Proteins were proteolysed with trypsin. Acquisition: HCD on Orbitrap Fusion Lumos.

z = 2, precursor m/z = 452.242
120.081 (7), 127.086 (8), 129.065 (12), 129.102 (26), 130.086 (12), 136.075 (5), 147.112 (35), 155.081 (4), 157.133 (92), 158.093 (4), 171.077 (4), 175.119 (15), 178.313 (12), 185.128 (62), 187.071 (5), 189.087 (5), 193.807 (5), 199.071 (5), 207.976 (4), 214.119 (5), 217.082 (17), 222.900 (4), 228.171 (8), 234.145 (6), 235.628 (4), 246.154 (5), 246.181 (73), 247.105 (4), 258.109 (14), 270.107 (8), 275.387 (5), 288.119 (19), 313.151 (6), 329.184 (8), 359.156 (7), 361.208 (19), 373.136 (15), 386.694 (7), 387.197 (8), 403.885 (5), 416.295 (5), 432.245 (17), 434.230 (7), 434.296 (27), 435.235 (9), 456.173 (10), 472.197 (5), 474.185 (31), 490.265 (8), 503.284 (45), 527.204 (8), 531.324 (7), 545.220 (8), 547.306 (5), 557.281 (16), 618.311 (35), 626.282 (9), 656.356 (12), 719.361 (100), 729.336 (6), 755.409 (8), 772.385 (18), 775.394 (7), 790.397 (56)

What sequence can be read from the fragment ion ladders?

For precursor m/z 452.242 and charge 2+: neutral mass 902.469 Da.

For the y series, read from the C-terminus and start from water plus a proton (19.018):
y1 147.112: +128.094 = K
y2 246.181: +99.069 = V
y3 361.208: +115.027 = D
y4 432.245: +71.037 = A
y5 503.284: +71.039 = A
y6 618.311: +115.027 = D
y7 719.361: +101.050 = T
y8 790.397: +71.036 = A
Intact peptide (MH+) less the final y ion: 113.08 = L/I

It matches LATDAADVK, which is 902.471 Da by calculation. These steps cannot tell L from I.

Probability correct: 99%
Fragment ions: 129.102 (y1-18) | 130.086 (y1-17) | 147.112 (y1) | 157.133 (a2) | 185.128 (b2) | 187.071 (int(DA)) | 189.087 (int(TD-28)) | 199.071 (int(TD-18)) | 217.082 (int(TD)) | 228.171 (y2-18) | 246.181 (y2) | 258.109 (int(DAA)) | 270.107 (int(ATD-18)) | 288.119 (int(ATD)) | 359.156 (int(ATDA)) | 361.208 (y3) | 373.136 (int(DAAD)) | 386.694 (y8-18^2+) | 432.245 (y4) | 503.284 (y5) | 618.311 (y6) | 719.361 (y7) | 772.385 (y8-18) | 790.397 (y8)